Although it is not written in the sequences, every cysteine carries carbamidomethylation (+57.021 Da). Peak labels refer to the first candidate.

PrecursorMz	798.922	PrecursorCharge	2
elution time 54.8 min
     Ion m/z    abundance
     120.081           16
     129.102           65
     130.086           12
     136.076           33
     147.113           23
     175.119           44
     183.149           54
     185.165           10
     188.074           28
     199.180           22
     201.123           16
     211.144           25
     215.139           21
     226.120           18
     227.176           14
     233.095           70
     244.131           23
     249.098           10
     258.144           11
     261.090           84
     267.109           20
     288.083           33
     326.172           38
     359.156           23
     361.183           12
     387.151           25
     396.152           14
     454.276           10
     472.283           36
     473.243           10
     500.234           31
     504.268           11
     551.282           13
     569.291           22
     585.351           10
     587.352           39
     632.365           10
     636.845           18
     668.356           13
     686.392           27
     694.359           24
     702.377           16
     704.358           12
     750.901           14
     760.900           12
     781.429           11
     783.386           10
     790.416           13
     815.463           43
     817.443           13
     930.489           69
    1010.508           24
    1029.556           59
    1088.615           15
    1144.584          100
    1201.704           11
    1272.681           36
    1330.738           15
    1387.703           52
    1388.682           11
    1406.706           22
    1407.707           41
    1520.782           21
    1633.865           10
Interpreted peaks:
imm(F)	120.08
y1	175.12
b2-18	249.10
b2	267.11
b3	396.15
precursor-17^2+	790.42
y10	1088.62
y11	1201.70
y12	1330.74
Candidate: EHEIDASIIFVPAR
ID confidence: very likely
Other contenders: none close
PTMs: none
Calculated mass: 1595.8308 Da
Backbone bonds with an ion: 4 of 13
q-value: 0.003
Observed mass: 1595.829 Da
Residues the ladder does not order: E1-H2, D5-A13

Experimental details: Experimental condition: organism: Metallosphaera javensis and Candidatus Micrarchaeota ARM-1; material: whole cells; treatment: co-culture with symbiont ARM-1. Digested with trypsin. MS/MS on Orbitrap Exploris 480, fragmentation by HCD.